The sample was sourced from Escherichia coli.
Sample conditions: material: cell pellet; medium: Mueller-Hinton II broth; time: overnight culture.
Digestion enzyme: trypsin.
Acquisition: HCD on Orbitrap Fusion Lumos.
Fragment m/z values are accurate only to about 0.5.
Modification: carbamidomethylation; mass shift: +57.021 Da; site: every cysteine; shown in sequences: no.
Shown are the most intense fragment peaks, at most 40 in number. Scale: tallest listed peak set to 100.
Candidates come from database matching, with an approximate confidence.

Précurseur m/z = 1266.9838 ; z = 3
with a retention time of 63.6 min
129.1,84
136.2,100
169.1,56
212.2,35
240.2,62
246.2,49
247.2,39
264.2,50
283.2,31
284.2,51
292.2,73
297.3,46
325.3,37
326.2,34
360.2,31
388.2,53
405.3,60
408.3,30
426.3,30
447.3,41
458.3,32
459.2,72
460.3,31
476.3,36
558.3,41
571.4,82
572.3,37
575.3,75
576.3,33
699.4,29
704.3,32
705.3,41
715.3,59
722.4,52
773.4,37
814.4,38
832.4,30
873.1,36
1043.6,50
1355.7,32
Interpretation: QYIAVM(ox)PGEYQGTVYVPAAPGGITLYGTGEKPIDVK
How sure: fairly high, 90%
Close rivals: -
Modified residues: oxidation on M6
Molecular formula: C174H268N40O53S
Calculated mass: 3797.9226 Da
Error: +1.8 ppm
Bonds covered: 10 of 35
From protein: Putative acyl-CoA thioester hydrolase YbhC (ybhC, P46130)
Peak identities:
y1-H2O: 129.1
immonium Y: 136.2
y2: 246.2
a2: 264.2
b2: 292.2
b3-NH3: 388.2
b3: 405.3
b4-H2O: 458.3
b4-NH3: 459.2
b4: 476.3
y5: 571.4
y5 M+1: 572.3
b5: 575.3
b5 M+1: 576.3
y6: 699.4
b6: 722.4
y17++: 873.1
y10: 1043.6